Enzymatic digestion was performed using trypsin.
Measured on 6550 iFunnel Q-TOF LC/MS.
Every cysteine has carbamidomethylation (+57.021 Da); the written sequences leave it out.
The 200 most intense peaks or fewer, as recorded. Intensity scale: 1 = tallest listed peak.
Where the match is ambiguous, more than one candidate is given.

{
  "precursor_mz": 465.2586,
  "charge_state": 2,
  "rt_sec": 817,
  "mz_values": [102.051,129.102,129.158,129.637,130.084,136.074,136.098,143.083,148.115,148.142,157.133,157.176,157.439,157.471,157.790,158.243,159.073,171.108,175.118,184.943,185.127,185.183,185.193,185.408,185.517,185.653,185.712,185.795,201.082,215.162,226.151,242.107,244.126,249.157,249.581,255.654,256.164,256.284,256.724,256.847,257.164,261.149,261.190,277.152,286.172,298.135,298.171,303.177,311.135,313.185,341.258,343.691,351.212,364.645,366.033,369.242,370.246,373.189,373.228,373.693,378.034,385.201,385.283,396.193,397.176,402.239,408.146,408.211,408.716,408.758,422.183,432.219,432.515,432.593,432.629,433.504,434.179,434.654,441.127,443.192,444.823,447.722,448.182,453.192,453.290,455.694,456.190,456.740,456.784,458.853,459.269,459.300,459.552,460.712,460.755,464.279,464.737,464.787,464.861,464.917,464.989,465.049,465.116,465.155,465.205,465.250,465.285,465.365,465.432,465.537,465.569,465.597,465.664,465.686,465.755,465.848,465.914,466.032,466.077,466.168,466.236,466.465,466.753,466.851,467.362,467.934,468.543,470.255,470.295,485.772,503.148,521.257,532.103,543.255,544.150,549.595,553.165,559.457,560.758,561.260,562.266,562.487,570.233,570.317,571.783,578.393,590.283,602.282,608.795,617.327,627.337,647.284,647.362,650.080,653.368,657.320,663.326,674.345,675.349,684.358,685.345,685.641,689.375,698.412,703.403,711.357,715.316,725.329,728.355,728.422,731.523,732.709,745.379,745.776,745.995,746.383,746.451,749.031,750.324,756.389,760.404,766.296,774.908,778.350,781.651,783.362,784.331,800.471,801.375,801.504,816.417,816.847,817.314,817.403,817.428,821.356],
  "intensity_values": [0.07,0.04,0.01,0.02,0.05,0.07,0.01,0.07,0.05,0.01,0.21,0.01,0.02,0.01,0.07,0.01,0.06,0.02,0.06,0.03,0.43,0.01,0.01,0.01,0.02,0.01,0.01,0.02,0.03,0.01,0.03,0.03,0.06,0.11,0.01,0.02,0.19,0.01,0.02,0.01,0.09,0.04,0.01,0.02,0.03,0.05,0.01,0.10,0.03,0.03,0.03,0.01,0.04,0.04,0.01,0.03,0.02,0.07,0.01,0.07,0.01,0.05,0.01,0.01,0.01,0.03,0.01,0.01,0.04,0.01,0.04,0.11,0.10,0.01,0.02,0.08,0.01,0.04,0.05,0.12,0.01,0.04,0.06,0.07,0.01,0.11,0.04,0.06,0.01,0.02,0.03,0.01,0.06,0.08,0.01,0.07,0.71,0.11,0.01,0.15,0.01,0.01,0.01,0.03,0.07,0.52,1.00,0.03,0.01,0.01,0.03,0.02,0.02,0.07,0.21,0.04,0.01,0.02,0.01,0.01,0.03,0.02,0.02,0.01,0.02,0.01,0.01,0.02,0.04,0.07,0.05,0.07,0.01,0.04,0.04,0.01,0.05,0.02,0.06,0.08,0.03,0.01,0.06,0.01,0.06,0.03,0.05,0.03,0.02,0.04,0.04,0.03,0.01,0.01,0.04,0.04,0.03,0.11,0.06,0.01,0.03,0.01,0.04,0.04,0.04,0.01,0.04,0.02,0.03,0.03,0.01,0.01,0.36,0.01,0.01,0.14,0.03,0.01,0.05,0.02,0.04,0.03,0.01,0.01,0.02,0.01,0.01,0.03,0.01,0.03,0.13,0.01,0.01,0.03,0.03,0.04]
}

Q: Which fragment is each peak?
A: 175.12 (y_1), 303.18 (y_2), 432.22 (y_3), 561.26 (y_4), 674.35 (y_5), 745.38 (y_6), 373.19 (y_6++), 816.42 (y_7), 408.72 (y_7++), 185.13 (b_2), 256.16 (b_3), 627.34 (b_6), 543.26 (y_4-H2O), 657.32 (y_5-NH3), 728.36 (y_6-NH3), 157.13 (a_2), 456.74 (precursor-NH3++), 562.27 (y_4 M+1), 675.35 (y_5 M+1), 746.38 (y_6 M+1)

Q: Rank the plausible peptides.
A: LAALEEQR
Match confidence: probable, 90%

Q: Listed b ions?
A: b2, b3 and b6.

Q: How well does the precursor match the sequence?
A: Calculation gives m/z 465.2562, hence an error of +5.2 ppm.

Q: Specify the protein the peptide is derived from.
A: Pescadillo homolog (PES1, O00541), residues 496 to 503.